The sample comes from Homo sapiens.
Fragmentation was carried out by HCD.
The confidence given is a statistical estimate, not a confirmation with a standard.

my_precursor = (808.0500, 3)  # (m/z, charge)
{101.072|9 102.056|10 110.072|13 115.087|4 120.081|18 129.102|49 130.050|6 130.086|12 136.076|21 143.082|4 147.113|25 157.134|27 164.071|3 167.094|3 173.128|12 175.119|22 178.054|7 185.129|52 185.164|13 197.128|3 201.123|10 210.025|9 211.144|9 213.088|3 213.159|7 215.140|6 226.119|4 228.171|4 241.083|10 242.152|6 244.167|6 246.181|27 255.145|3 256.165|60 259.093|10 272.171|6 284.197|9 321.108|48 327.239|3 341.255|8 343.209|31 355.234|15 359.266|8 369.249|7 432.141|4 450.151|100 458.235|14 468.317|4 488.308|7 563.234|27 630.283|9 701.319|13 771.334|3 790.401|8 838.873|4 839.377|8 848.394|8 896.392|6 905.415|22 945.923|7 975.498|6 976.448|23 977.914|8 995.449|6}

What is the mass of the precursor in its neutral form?
Subtract 1.00728 from the m/z and multiply the result by 3: 2421.128 Da.

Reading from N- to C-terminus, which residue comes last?
Arginine, R.

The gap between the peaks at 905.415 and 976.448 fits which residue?
The spacing comes out at 71.033. That corresponds to alanine (A), residue mass 71.037.

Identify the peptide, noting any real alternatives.
  IAALVIDNGSGM(+15.99)C(+57.02)KAGFAGDDAPR (90%)

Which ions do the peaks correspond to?
120.081 -> F immonium | 157.134 -> a2 | 175.119 -> y1 | 185.129 -> b2 | 228.171 -> a3 | 255.145 -> y2-NH3 | 256.165 -> b3 | 272.171 -> y2 | 284.197 -> internal-ALV | 341.255 -> a4 | 343.209 -> y3 | 355.234 -> internal-AALV | 369.249 -> b4 | 458.235 -> y4 | 468.317 -> b5 | 630.283 -> y6 | 701.319 -> y7 | 848.394 -> y8 | 905.415 -> y9 | 945.923 -> y19-CH4SO^2+ | 976.448 -> y10 | 977.914 -> y19^2+

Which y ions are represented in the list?
y1, y2, y3, y4, y6, y7, y8, y9, y10 and y19.